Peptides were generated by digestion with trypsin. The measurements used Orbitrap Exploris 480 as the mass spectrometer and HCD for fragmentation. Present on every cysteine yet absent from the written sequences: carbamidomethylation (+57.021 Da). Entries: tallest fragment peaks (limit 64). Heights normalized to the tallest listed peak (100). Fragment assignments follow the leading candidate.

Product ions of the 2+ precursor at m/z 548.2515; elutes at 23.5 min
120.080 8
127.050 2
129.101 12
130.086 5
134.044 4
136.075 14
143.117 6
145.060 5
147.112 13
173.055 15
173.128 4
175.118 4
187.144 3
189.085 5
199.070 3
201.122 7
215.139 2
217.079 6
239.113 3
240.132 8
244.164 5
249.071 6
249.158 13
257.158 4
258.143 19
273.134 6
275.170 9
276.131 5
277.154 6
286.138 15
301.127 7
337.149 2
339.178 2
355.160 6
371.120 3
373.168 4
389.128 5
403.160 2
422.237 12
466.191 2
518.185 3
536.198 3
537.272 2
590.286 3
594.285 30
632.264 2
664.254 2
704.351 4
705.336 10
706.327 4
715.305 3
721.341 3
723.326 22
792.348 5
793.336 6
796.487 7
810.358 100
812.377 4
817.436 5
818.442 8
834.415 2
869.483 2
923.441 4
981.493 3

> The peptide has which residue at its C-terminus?
The residue is lysine (K).

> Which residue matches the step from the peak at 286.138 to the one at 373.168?
It works out to 87.030, which fits serine (S) (residue mass 87.032).

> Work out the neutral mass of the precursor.
That works out to 1094.488 Da: (m/z − 1.00728) × 2.

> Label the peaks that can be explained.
{"147.112": "y1 +K", "275.170": "y2 +Q", "422.237": "y3 +F", "594.285": "y5 +GD", "723.326": "y6 +E", "810.358": "y7 +S", "923.441": "y8 +L", "173.055": "b2 +DG", "286.138": "b3 +L", "373.168": "b4 +S", "129.101": "y1-H2O", "130.086": "y1-NH3", "257.158": "y2-H2O", "792.348": "y7-H2O", "793.336": "y7-NH3", "355.160": "b4-H2O", "145.060": "a2", "258.143": "a3", "173.128": "internal LS-CO", "189.085": "internal SE-CO", "199.070": "internal SE-H2O", "201.122": "internal LS", "217.079": "internal SE", "276.131": "internal FQ", "389.128": "internal SEGD", "120.080": "immonium F"}

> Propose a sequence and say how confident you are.
  DGLSEGDFQK (almost certain, 99%)

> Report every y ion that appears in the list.
y1, y2, y3, y5, y6, y7 and y8.

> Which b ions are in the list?
b2, b3 and b4.